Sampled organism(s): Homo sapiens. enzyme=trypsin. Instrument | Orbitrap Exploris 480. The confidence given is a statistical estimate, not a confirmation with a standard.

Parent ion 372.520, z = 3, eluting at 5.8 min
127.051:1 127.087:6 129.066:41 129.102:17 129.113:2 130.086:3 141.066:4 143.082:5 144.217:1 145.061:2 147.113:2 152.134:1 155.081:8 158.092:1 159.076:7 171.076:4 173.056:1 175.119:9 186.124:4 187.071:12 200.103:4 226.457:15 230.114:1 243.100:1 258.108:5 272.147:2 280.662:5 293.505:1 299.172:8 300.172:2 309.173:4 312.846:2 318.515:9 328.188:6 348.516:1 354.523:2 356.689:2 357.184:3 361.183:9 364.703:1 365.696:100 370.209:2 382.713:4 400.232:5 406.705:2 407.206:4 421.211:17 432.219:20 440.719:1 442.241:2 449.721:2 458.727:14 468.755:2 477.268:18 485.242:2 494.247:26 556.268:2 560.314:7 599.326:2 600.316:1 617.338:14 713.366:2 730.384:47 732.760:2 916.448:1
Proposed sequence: GAAGEP[Oxidation]GKAGER, 0.90
Modified residues: oxidation on P6; Monoisotopic mass: 1114.5367 Da; Intensity explained: 74%; Cleavages seen: 8 of 11; Observed mass: 1114.538 Da
Assignments: 129.066 [b2]; 129.113 [immonium R]; 143.082 [internal AA]; 158.092 [y1-NH3]; 159.076 [internal GE-CO]; 171.076 [internal P[Oxidation]G]; 175.119 [y1]; 186.124 [internal GK]; 187.071 [internal GE]; 200.103 [b3]; 258.108 [internal AGE]; 272.147 [y5-NH3^2+]; 280.662 [y5^2+]; 299.172 [internal P[Oxidation]GK]; 309.173 [y6^2+]; 356.689 [y7-H2O^2+]; 357.184 [y7-NH3^2+]; 361.183 [y3]; 365.696 [y7^2+]; 370.209 [internal P[Oxidation]GKA]; 421.211 [y8-H2O^2+]; 432.219 [y4]; 449.721 [y9-H2O^2+]; 458.727 [y9^2+]; 485.242 [y10-H2O^2+]; 494.247 [y10^2+]; 560.314 [y5]; 599.326 [y6-H2O]; 600.316 [y6-NH3]; 617.338 [y6]; 730.384 [y7]; 916.448 [y9]